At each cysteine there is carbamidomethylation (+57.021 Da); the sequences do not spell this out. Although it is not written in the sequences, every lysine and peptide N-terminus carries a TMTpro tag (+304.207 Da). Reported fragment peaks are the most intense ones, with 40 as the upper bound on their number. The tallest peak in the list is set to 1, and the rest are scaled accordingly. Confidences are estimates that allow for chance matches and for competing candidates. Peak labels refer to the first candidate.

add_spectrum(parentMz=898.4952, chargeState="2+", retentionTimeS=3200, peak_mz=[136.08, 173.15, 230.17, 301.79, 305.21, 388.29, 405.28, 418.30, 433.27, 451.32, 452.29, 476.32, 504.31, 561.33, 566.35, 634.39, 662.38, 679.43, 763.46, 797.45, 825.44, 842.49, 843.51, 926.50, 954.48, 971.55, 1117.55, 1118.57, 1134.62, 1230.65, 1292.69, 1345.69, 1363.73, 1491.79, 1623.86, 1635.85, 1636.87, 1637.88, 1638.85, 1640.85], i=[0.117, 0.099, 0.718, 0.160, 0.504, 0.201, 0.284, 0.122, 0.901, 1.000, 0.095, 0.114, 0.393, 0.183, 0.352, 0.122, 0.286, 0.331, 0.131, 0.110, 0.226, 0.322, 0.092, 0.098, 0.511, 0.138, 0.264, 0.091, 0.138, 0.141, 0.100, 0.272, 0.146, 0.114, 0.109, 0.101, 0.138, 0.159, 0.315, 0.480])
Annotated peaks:
451.32,y1
566.35,y2
679.43,y3
842.49,y4
433.27,b1
504.31,b2
561.33,b3
662.38,b4
825.44,b5
954.48,b6
1117.55,b7
1345.69,y9-18
405.28,a1
476.32,a2
634.39,a4
797.45,a5
136.08,immonium Y
305.21,cleaved tag
Proposed peptide: QAGTYEYLDK - 99%
PTMs: only the fixed ones
Molecular formula: C69[13C]14H128N14[15N]4O25
Monoisotopic mass: 1794.9649 Da
Error: +6.1 ppm
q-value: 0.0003

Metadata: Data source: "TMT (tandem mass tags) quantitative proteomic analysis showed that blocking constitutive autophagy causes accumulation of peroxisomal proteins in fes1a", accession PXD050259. The sample is from Arabidopsis thaliana. Conditions of this sample: material: seedlings; medium: MS solid medium. Enzyme used for proteolysis: trypsin. Run on Q Exactive HF, fragmented with HCD.